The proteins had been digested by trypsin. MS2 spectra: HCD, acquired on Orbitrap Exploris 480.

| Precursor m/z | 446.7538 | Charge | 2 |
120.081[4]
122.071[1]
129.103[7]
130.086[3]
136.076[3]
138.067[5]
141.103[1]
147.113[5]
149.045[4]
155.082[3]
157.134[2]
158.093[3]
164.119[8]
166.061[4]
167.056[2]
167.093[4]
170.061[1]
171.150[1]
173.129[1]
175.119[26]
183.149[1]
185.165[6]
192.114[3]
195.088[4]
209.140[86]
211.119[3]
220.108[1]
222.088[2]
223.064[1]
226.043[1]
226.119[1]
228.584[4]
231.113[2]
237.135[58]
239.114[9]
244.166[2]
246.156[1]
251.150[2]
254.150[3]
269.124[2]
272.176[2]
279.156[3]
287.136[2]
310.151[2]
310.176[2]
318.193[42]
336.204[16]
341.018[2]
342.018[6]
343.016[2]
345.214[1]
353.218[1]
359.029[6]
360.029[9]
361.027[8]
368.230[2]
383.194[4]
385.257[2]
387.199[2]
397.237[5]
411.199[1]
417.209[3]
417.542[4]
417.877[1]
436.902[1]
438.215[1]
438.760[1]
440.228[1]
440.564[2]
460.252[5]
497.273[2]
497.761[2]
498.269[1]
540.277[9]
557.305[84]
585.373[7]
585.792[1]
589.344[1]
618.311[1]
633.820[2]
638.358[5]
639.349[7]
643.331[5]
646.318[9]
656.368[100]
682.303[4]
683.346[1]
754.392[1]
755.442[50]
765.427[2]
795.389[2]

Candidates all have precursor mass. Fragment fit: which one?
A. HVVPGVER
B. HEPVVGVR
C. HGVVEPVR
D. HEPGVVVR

It is A, HVVPGVER. For the b and y ions, the match counts are 9 for A, 2 for B, 3 for C and 2 for D.

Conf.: secure
Assignments:
175.119: y1
460.252: y4
557.305: y5
279.156: y5²⁺
656.368: y6
755.442: y7
237.135: b2
336.204: b3
589.344: b6
158.093: y1-NH3
287.136: y2-NH3
540.277: y5-NH3
638.358: y6-H2O
639.349: y6-NH3
318.193: b3-H2O
209.140: a2
155.082: PG internal
254.150: VPG internal
353.218: VVPG internal
383.194: PGVE internal